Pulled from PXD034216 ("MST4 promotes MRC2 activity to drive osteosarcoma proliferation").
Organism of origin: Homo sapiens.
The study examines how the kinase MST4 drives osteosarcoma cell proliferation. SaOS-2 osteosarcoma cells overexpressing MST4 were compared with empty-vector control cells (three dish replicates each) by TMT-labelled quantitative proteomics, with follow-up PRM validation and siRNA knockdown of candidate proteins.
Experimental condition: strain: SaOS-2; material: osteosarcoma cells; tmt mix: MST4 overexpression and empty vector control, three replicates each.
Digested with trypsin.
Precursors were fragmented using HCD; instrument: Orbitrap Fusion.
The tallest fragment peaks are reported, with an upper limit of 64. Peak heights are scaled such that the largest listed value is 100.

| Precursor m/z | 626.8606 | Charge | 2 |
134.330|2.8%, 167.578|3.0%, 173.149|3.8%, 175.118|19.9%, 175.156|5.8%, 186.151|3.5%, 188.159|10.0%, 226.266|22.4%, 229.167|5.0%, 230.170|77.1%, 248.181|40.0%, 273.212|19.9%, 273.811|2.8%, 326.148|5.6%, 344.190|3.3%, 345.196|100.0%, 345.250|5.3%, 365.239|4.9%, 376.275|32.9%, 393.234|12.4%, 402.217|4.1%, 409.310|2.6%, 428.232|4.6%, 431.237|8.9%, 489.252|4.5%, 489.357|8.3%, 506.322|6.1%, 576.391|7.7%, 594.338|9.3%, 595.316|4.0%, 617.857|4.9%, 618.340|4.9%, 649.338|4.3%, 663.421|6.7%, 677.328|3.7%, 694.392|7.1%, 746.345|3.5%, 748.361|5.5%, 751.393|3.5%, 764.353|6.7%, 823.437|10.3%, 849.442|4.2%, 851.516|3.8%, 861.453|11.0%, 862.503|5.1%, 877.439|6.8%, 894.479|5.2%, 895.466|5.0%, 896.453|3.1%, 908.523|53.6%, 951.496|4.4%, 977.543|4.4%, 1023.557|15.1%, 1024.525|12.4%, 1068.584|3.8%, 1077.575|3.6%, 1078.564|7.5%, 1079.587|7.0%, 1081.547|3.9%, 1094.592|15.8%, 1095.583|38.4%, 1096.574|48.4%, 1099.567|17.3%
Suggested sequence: [TMT6plex]-DGSVTSTK[TMT6plex] (confidence 0.75)
Interpreted peaks: y1 = 376.275 | y7 = 908.523 | b1 = 345.196 | b2 = 402.217 | b3 = 489.252 | b7 = 877.439 | parent-H2O++ = 617.857 | parent-NH3++ = 618.340 | intact tag = 230.170